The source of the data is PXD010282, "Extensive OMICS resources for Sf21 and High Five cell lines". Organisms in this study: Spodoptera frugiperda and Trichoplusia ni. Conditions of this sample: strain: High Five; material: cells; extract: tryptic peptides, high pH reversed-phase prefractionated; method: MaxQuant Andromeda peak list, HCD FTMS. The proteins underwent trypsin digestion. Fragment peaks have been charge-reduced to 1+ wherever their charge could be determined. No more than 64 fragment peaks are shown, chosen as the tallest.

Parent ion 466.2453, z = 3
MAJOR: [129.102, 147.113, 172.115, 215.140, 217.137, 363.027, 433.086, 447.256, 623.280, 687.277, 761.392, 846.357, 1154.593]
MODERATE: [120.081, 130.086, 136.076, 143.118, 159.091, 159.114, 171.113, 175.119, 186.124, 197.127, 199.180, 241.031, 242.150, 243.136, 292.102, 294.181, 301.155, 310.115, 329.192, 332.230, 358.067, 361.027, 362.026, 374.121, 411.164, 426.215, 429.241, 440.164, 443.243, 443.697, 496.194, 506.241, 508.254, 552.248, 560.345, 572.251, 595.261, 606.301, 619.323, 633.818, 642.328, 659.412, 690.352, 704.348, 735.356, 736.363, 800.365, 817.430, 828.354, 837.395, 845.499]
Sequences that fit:
- LEGDHWVLN[+0.9840]GKK (0.99)
Molecular formula: C63H97N17O19
Calculated mass: 1395.7147 Da
Precursor error: -0.4 ppm
Bond coverage: 8 of 11
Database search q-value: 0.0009
From protein: Short-chain specific acyl-CoA dehydrogenase, mitochondrial (LOC113494744, A0A7E5VL30)
Location: 170-181
Measured neutral mass: 1395.714 Da
Order not shown by the fragments: G3-H5, G10-K11
Marked peaks: y1 147.11, y3 332.23, y4 447.26, y5 560.35, y6 659.41, y7 845.50, y10 1154.59, y11²⁺ 642.33, b2 243.14, b5 552.25, b7 837.40, y1-H2O 129.10, y1-NH3 130.09, y11-NH3²⁺ 633.82, a2 215.14, int(N[+0.9840]GK) 301.16, int(GDH) 310.12, int(GDHW) 496.19, immonium W 159.09